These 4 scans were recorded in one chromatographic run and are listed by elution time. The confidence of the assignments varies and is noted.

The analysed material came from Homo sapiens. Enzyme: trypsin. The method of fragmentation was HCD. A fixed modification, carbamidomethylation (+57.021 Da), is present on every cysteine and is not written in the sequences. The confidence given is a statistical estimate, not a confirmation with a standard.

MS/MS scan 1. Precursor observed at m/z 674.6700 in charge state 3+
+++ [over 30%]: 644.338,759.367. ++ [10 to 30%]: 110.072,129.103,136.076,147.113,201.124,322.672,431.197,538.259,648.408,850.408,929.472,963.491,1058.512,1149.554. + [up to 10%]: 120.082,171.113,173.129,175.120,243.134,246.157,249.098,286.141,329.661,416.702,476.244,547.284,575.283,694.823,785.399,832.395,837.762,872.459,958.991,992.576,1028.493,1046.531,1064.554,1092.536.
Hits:
1) DLAHTPSQLEGLDPATEAR via the M+1 peak [0.90]
Matched intensity: 71%; Protein: Cyclin-K (CCNK, O75909); Residues: 30-48; Species: Homo sapiens
Annotation:
* 110.072 = immonium H
* 171.113 = int. GL
* 175.120 = y1
* 201.124 = a2
* 243.134 = int. LE
* 246.157 = y2
* 286.141 = int. TPS
* 322.672 = y6++
* 416.702 = b8-H2O++
* 476.244 = y4
* 538.259 = b5
* 547.284 = y5
* 575.283 = b11++
* 644.338 = y6
* 759.367 = y7
* 832.395 = b8-H2O
* 850.408 = b8
* 872.459 = y8
* 929.472 = y9
* 963.491 = b9
* 1058.512 = y10
* 1092.536 = b10
* 1149.554 = b11

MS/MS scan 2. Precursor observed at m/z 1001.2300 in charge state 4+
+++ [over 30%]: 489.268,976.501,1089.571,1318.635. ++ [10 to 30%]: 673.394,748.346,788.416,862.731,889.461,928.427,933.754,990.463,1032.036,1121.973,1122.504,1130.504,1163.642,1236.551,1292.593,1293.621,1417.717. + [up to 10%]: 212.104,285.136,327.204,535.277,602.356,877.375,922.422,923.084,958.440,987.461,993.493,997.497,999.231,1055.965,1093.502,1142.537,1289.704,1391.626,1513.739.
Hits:
1) FHINWEDNTEKLEDAESSNPNLQ[Deamidated]SLLSTDALPSASK [0.35]
2) FHINWEDNTEKLEDAESSNPN[Deamidated]LQSLLSTDALPSASK [0.20]
3) FHINWEDNTEKLEDAESSNPNLQSLLSTDALPSASK via the M+1 peak [0.15]
4) FHIN[Deamidated]WEDNTEKLEDAESSNPNLQSLLSTDALPSASK [0.05]
5) something unlisted [0.25]
Annotation for the leading candidate:
* 212.104 = int. NP
* 285.136 = b2
* 489.268 = y5
* 602.356 = y6
* 673.394 = y7
* 788.416 = y8
* 889.461 = y9
* 976.501 = y10
* 1089.571 = y11
* 1121.973 = b19-NH3++
* 1130.504 = b19++
* 1289.704 = y13
* 1292.593 = b22++
* 1391.626 = b24-H2O++
* 1513.739 = b26++

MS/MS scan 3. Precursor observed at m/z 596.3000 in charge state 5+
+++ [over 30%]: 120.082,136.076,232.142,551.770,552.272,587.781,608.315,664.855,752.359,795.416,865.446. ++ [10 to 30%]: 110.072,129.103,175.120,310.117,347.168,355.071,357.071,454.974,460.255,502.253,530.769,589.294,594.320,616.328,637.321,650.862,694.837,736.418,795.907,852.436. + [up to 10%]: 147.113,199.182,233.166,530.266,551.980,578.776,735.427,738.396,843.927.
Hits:
1) VDDKVNFHFILFNNVDGHLYELDGR via the M+1 peak [0.85]
2) something unlisted [0.15]
Matched intensity: 79%; Protein: Ubiquitin carboxyl-terminal hydrolase isozyme L1 (UCHL1, P09936); Residues: 154-178; Species: Homo sapiens
Annotation:
* 110.072 = immonium H
* 120.082 = immonium F
* 136.076 = immonium Y
* 175.120 = y1
* 232.142 = y2
* 310.117 = int. DGH
* 347.168 = y3
* 460.255 = y4
* 530.266 = y9++
* 530.769 = y9++ 13C
* 551.770 = b9++
* 552.272 = b9++ 13C
* 578.776 = y10-H2O++
* 587.781 = y10++
* 589.294 = y5
* 608.315 = b10++
* 637.321 = y11++
* 664.855 = b11++
* 738.396 = b12++
* 752.359 = y6
* 795.416 = b13++
* 843.927 = b14-NH3++
* 852.436 = b14++
* 865.446 = y7

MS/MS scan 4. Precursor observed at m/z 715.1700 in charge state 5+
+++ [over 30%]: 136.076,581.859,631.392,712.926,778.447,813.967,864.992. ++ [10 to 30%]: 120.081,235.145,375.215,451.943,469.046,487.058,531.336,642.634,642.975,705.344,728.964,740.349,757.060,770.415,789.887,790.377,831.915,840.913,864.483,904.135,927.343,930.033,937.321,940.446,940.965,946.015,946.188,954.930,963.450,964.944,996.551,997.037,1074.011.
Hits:
1) [Acetyl]-AFPCKDAALCAYAVTYTAMYVTLVFRVKGSR [0.90]
Matched intensity: 60%; Protein: Phospholipid phosphatase-related protein type 2 (PLPPR2, Q96GM1); Residues: 204-234; Species: Homo sapiens
Annotation:
* 120.081 = immonium F
* 136.076 = immonium Y
* 531.336 = y9++
* 581.859 = y10++
* 631.392 = y11++
* 712.926 = y12++
* 778.447 = y13++
* 813.967 = y14++
* 864.483 = y15++
* 864.992 = y15++ 13C
* 946.015 = y16++
* 964.944 = b17-NH3++
* 996.551 = y17++